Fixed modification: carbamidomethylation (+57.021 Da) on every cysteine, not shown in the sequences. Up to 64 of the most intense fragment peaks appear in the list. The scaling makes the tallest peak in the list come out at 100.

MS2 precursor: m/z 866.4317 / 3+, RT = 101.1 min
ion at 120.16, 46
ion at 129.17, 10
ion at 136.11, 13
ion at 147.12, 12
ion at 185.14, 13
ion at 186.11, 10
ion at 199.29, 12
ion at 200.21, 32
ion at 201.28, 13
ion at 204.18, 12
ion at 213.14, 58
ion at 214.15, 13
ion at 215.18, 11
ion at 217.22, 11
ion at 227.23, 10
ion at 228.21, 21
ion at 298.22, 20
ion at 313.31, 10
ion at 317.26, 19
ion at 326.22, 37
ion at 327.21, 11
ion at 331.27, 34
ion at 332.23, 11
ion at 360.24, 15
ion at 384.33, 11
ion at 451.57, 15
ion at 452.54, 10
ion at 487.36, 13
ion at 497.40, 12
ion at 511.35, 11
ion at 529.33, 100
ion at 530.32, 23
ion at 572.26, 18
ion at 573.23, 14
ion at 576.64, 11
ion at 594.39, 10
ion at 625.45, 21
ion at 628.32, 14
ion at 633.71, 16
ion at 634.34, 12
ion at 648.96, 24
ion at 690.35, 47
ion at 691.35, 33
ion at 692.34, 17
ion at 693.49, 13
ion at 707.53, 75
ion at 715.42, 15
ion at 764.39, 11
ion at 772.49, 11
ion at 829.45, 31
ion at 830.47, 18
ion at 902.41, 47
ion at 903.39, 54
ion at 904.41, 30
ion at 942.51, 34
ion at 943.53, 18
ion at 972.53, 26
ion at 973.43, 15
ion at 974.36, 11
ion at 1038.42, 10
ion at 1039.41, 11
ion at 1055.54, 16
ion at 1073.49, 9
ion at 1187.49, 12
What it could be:
* SPAGAIQFEAVDAPDIIPDPFDPSK (confidence 0.90)
Modifications: none | Chemical formula: C118H177N27O39 | Calculated mass: 2596.2697 Da | Explained intensity: 24% | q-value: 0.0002
Assigned peaks: y6 (690.35), y8 (902.41), Imm-F (120.16), y3 (331.27), b10 (972.53), a3 (228.21), b7 (625.45), b10 isotope (973.43), b2 (185.14), y1 (147.12), b6 (497.40), b5 (384.33), b8 (772.49), y1-H2O (129.17)

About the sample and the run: In terms of species, the sample is from Salmonella phage SPN3US. The digestion used trypsin. The peptides were measured on Orbitrap Fusion Lumos. Expect fragment mass errors of up to 0.5 m/z.